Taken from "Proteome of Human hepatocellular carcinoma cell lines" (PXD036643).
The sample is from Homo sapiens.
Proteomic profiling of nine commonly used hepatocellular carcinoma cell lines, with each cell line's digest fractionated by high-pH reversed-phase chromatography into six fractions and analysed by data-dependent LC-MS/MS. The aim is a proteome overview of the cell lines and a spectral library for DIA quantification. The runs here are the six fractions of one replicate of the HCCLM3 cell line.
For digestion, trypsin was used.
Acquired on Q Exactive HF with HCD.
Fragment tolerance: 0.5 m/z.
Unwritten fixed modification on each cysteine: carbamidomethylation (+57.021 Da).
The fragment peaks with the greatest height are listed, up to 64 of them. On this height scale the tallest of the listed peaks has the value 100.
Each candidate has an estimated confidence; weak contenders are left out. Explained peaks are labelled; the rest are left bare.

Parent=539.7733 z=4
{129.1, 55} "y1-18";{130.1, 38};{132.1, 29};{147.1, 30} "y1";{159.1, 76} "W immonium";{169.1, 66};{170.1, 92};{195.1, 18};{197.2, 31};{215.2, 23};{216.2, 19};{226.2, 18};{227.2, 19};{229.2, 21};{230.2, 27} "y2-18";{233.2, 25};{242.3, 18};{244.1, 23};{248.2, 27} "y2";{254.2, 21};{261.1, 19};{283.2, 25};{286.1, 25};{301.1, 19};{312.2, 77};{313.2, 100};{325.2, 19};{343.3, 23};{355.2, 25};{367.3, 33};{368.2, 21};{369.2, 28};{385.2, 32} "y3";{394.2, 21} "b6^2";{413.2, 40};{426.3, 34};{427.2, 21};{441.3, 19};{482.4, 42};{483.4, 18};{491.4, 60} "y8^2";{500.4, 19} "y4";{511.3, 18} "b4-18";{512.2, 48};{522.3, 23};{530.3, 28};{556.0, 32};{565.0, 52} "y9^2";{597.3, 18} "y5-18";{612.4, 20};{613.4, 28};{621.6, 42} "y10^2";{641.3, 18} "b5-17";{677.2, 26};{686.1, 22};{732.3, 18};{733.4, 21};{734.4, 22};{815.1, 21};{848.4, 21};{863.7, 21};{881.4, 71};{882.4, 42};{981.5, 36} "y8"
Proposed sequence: WDKVEEQLFPLRDDHTK
Certainty: 99%
Competing matches: none close
Mods: none | Molecular formula: C97H146N26O30 | Source protein: RNA polymerase II subunit A C-terminal domain phosphatase (CTDP1, Q9Y5B0) | Position in protein: 718-734 | Taxon: Homo sapiens | Precursor neutral mass: 2155.064 Da